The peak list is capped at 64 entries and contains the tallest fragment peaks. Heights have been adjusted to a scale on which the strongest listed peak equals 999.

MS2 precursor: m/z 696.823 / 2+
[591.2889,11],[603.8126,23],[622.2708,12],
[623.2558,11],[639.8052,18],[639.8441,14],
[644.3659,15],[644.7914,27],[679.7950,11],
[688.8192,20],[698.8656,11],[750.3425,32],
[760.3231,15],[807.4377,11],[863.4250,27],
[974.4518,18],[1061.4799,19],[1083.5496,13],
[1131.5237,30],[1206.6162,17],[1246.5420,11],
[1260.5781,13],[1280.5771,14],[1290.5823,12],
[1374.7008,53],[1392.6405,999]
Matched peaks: none
Peptide matches: none found

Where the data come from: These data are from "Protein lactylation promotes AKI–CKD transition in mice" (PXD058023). Biological source: Mus musculus. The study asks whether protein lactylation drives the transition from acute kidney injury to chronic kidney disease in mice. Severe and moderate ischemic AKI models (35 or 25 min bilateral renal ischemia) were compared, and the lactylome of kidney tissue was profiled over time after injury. Digestion: trypsin. Recorded on timsTOF Pro. Fragment peaks have been charge-reduced to 1+ wherever their charge could be determined.